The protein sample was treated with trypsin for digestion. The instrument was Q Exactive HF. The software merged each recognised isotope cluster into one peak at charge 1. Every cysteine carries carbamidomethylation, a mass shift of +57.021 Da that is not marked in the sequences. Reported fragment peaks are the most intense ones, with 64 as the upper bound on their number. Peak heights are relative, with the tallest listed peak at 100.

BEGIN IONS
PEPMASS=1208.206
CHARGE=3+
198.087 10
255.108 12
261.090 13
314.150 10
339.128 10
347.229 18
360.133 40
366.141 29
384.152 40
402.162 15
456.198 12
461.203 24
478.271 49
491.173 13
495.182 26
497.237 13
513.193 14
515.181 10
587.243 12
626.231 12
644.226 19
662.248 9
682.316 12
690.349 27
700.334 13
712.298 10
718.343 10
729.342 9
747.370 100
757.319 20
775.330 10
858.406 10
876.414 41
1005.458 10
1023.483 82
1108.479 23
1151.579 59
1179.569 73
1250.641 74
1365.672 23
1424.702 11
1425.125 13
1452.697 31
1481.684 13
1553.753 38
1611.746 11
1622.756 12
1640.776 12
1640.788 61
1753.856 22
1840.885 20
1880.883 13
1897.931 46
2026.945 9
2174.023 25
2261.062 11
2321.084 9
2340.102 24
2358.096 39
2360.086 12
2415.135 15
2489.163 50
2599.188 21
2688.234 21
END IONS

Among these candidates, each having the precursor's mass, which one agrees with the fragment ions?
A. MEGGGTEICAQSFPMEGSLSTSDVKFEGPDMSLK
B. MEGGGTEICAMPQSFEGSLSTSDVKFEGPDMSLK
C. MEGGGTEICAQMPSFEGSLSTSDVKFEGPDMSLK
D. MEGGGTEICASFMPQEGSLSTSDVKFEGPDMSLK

MEGGGTEICAQMPSFEGSLSTSDVKFEGPDMSLK, candidate C.

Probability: 0.99
Peak identities: 261.090 b(2), 347.229 y(3), 360.133 internal CAQ, 461.203 internal PSFE, 478.271 y(4), 491.173 internal CAQM, 644.226 b(7)-18, 662.248 b(7), 690.349 y(6), 718.343 y(13)-17(2+), 747.370 y(7), 757.319 b(8)-18, 775.330 b(8), 858.406 y(8)-18, 876.414 y(8), 1005.458 y(9)-18, 1023.483 y(9), 1151.579 y(10), 1179.569 y(22)(2+), 1250.641 y(11), 1365.672 y(12), 1452.697 y(13), 1553.753 y(14), 1622.756 y(15)-18, 1640.788 y(15), 1753.856 y(16), 1840.885 y(17), 1880.883 y(18)-17, 1897.931 y(18), 2026.945 y(19), 2174.023 y(20), 2261.062 y(21), 2340.102 y(22)-18, 2358.096 y(22), 2489.163 y(23), 2599.188 y(24)-18, 2688.234 y(25)